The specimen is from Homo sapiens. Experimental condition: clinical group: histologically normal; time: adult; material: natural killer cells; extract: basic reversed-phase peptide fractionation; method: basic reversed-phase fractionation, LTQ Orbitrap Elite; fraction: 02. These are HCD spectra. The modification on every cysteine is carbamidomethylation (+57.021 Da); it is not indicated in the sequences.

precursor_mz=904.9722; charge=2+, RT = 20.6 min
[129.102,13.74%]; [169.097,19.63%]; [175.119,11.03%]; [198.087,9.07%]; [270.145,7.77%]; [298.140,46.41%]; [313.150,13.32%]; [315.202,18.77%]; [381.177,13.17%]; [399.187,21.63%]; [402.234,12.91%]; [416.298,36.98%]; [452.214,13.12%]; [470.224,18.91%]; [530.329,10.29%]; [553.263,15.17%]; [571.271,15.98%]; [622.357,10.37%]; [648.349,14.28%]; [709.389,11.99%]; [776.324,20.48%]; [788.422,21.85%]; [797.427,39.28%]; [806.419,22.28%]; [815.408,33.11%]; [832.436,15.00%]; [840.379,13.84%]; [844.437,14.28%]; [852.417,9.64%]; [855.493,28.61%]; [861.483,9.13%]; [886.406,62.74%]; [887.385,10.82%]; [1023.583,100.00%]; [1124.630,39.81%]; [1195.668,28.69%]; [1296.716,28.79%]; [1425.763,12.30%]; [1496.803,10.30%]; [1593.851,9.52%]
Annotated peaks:
  315.202 y3
  402.234 y4
  530.329 y5
  855.493 y8
  1023.583 y10
  1124.630 y11
  1195.668 y12
  1296.716 y13
  1425.763 y14
  1496.803 y15
  1593.851 y16
  797.427 y16^2+
  313.150 b3
  129.102 y1-18
  788.422 y16-18^2+
  198.087 b2-18
  169.097 int. AP
  270.145 int. ATP
  298.140 int. PAE
  399.187 int. PAET
  470.224 int. PAETA
  571.271 int. PAETAT
  622.357 int. PAPVEK
Best hit: (+43.01)-TAPAETATPAPVEKSPAK - confident, 99%
Monoisotopic mass: 1807.9316 Da
Error: -1.0 ppm
Explained intensity: 62%
Protein: Histone H1.5 (H1-5, P16401)